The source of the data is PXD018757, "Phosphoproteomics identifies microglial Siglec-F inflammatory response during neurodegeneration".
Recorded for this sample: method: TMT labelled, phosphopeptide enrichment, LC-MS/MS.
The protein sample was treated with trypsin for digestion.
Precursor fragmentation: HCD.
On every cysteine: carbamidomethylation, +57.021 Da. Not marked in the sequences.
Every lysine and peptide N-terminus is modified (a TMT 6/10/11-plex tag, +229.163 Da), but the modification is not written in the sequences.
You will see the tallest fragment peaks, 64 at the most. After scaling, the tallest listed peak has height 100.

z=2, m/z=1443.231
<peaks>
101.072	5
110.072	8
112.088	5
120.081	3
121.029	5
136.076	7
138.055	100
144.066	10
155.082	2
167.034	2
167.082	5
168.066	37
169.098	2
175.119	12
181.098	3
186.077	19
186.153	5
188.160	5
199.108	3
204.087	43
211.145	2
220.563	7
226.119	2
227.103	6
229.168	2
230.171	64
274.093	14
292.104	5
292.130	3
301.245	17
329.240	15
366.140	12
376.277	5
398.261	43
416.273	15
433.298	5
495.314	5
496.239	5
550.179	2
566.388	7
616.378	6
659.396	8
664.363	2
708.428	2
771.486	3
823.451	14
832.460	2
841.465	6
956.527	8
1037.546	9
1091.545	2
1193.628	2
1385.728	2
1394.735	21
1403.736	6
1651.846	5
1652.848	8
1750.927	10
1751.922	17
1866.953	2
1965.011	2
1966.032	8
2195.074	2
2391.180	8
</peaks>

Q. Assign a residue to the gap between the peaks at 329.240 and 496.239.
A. A residue mass of 166.998, that of serine (S) with phosphorylation, matches the observed gap of 166.999.

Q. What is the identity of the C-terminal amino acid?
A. R, arginine.

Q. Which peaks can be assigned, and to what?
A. 175.12 = y1 +R, 616.38 = y5, 832.46 = y7 +SE, 1091.55 = y9 +MQ, 1651.85 = y14, 1750.93 = y15 +V, 1965.01 = y17 +VD, 329.24 = b1 +V, 496.24 = b2 +S[+79.9663], 398.26 = b2-98, 495.31 = b3-98, 708.43 = b5-98, 823.45 = b6-98, 1037.55 = b8-98, 1193.63 = b10-98, 301.25 = a1, 101.07 = imm Q, 112.09 = imm R-17, 136.08 = imm Y, 230.17 = whole tag, 1652.85 = y14 13C, 1751.92 = y15 13C

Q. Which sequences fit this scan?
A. VS[+79.9663]PVNDVDVGVYQLMQSEQLLSR
Posterior probability: 99%
Also possible: none

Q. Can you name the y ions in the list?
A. y1, y5, y7, y9, y14, y15 and y17.

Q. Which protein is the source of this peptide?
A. Charged multivesicular body protein 7 (Chmp7, Q8R1T1), residues 231 to 253.

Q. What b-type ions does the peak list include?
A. b1 and b2.

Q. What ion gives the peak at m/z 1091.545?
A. It is y9 at m/z 1091.545: the last 9 residues (MQSEQLLSR), charge 1+.